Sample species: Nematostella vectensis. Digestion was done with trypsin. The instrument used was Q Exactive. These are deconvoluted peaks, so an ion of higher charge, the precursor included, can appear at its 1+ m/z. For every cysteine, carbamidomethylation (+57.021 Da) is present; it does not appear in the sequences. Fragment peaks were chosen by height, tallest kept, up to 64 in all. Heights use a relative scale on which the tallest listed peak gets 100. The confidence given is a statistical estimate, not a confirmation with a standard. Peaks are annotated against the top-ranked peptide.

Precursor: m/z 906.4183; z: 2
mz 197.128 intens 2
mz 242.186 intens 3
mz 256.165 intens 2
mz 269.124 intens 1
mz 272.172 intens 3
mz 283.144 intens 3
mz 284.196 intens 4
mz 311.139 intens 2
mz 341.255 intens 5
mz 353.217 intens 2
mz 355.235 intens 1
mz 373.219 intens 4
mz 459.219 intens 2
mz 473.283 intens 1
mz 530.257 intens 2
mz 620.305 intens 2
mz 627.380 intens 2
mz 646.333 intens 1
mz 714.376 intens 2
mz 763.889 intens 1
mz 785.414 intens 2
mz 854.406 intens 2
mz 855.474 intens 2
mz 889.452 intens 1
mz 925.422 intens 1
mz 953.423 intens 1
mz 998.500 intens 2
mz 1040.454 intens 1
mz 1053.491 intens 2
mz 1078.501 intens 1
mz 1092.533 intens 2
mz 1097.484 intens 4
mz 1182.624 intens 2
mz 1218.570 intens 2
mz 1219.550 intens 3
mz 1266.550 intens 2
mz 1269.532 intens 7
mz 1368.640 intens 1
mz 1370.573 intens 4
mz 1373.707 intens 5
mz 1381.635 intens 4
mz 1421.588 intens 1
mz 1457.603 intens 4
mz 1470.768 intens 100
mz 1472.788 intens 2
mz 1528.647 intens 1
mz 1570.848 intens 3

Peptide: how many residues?
Peptide length = 17 residues.

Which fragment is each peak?
y2 at 272.17, y3 at 373.22, y5 at 646.33, y7 at 953.42, y8 at 1040.45, y9 at 1097.48, y11 at 1269.53, y12 at 1370.57, y13 at 1457.60, y14 at 1528.65, b3 at 284.20, b4 at 355.24

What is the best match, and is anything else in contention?
#1 GLLASTGDGSCFSWTPR (prob. 99%)

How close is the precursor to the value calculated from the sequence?
The m/z calculates to 906.4227, so the error is -4.8 ppm.